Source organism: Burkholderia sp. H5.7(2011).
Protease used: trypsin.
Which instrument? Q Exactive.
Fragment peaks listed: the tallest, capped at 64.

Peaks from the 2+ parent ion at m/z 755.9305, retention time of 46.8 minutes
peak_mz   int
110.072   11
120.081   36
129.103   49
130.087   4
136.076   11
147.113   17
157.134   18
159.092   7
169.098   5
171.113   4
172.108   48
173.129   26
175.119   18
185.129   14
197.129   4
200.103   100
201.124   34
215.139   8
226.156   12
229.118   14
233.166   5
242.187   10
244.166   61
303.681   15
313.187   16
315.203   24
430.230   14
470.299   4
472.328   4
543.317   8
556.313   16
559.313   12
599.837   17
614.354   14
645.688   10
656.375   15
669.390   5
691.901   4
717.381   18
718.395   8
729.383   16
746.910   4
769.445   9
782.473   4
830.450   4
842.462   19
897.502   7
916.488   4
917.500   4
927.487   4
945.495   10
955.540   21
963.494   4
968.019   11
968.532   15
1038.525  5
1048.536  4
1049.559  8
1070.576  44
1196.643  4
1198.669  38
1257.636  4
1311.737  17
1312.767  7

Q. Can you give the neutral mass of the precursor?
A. The m/z less the proton mass (1.00728), all multiplied by 2, is 1509.846 Da.

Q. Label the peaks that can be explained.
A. y1-H2O (129.103), y1-NH3 (130.087), y1 (147.113), int AI-CO (157.134), int AP (169.098), a2 (172.108), int AI (185.129), b2 (200.103), int DL-CO (201.124), y2-H2O (226.156), int DL (229.118), int IK (242.187), y2 (244.166), b3 (313.187), y3 (315.203), y4 (430.230), int IKDL (470.299), y5 (543.317), b5 (556.313), y11^2+ (599.837), y6 (614.354), y12^2+ (656.375), b6 (669.390), y13^2+ (691.901), y7 (729.383), prec-H2O^2+ (746.910), b7 (782.473), y8 (842.462), b8 (897.502), y9 (955.540), b9 (968.532), y10 (1070.576), b11 (1196.643), y11 (1198.669), y12 (1311.737)

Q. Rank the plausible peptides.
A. (cam)-AAIKDLLDAIDAPK
Confidence in the match: 85%

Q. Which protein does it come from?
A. DUF2059 domain-containing protein (VL15_26780, A0A0J5WEB7, Burkholderia cepacia), residues 44 to 57 (not unique: other genes encoding it, 6).

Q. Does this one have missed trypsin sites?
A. Cleavage was missed after K4, for a total of 1.